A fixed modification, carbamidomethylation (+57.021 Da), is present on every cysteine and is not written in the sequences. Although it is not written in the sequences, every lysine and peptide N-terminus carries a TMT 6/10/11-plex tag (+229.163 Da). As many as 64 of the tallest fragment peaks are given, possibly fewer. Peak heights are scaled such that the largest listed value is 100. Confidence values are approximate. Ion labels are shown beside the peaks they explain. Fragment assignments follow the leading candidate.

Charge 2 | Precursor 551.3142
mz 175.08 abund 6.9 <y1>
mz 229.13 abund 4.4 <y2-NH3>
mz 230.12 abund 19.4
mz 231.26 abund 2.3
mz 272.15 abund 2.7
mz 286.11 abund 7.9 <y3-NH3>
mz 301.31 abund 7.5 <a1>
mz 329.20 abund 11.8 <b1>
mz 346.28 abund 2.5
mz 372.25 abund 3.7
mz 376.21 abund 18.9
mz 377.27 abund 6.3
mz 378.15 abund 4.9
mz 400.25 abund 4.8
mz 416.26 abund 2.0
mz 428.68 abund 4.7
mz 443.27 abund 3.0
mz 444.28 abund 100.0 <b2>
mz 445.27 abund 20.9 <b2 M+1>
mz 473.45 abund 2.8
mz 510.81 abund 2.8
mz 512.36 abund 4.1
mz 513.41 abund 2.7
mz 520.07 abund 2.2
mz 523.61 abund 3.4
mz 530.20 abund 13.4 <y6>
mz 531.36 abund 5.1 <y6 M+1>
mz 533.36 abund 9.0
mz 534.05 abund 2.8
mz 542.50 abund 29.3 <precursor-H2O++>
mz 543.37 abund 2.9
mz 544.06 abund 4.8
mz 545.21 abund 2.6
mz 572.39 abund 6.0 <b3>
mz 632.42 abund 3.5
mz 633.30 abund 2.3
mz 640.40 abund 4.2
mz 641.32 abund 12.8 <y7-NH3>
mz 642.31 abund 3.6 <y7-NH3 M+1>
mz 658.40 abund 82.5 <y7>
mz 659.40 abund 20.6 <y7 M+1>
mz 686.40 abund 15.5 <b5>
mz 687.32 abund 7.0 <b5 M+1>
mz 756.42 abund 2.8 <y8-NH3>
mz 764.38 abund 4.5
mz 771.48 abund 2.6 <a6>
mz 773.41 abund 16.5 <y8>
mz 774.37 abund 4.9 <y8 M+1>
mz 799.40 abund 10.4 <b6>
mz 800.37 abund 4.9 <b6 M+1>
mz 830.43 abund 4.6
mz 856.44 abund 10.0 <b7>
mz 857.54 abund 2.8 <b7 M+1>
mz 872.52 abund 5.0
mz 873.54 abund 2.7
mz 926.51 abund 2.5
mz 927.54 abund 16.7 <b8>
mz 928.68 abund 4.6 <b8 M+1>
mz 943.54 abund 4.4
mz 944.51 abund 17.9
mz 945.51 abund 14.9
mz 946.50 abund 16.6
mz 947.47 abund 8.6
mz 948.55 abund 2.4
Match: VDQGGLGAR (99%)
Modifications: only the fixed ones | Molecular formula: C43[13C]4H81N14[15N]O15 | Mass error: -0.2 ppm | Bonds covered: 7 of 8 | From protein: Ras GTPase-activating protein nGAP (RASAL2, Q9UJF2) | Species: Homo sapiens | Order taken from the database: none

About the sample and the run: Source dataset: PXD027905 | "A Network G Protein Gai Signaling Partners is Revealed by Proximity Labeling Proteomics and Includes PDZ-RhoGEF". Sample from Homo sapiens. The study used BioID2 proximity labeling in intact cells to find proteins that selectively interact with the GTP-bound (active) form of Gαi1. Biotinylated proteins from cells expressing BioID2-tagged Gαi1 constructs, including a constitutively active mutant, were compared by TMT 10-plex quantitative proteomics. All conditions are multiplexed in one pooled, fractionated sample. Protein cleavage by trypsin. The peptide ions were fragmented by CID; the mass spectrometer was Orbitrap Fusion. Fragment m/z values are accurate only to about 0.5.